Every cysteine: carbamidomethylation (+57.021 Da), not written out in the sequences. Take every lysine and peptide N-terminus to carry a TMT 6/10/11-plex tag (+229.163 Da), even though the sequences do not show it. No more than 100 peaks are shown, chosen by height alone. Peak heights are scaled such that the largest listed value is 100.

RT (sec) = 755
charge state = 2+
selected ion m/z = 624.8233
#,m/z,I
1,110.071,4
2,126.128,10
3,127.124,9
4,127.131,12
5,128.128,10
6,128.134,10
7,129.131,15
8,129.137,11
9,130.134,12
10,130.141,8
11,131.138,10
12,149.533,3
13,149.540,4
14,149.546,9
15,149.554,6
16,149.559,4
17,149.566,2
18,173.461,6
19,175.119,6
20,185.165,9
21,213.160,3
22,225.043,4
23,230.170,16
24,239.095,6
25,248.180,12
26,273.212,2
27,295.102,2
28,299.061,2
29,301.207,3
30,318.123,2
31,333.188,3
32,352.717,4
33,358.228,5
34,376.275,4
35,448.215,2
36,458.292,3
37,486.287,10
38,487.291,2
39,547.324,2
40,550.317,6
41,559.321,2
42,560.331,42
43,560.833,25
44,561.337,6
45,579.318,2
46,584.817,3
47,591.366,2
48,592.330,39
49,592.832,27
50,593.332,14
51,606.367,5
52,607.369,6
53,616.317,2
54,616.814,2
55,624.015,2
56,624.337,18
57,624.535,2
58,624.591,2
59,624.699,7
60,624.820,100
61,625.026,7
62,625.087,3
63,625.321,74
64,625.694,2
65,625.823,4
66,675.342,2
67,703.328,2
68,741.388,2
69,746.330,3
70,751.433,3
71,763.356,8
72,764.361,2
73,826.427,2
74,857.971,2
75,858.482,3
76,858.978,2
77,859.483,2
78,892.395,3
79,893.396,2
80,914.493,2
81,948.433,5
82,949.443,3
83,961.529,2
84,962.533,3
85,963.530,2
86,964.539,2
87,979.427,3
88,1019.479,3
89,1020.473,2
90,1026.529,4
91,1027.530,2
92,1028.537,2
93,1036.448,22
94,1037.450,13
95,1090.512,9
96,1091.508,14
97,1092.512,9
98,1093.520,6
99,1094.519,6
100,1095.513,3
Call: AGQPPAYCR
Estimated confidence: 0.90
Formula: C51[13C]4H86N15[15N]O15S
Precursor mass error: +2.9 ppm
Cleavages seen: 6 of 8
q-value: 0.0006
Protein: 3'-5' exoribonuclease HELZ2 (HELZ2, Q9BYK8)
Precursor neutral mass: 1247.632 Da
Order taken from the database: P4-A6
Labelled peaks:
y1 175.119
y6 763.356
y8 948.433
b1 301.207
b2 358.228
b3 486.287
b6 751.433
b7 914.493
y2-NH3 318.123
y6-NH3 746.330
a1 273.212
a3 458.292
precursor^2+ 624.820
tag ion 230.170
reporter ion 126.128
reporter ion 127.124
reporter ion 127.131
reporter ion 128.128
reporter ion 128.134
reporter ion 129.131
reporter ion 129.137
reporter ion 130.134
reporter ion 130.141
reporter ion 131.138
b3 13C 487.291
precursor^2+ 13C 625.321
precursor^2+ 13C2 625.823
y6 13C 764.361
y8 13C 949.443

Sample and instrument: organism=Homo sapiens. The sample: material: sperm from semen; clinical group: normal. The proteins underwent trypsin digestion. Measured on Orbitrap Fusion (HCD).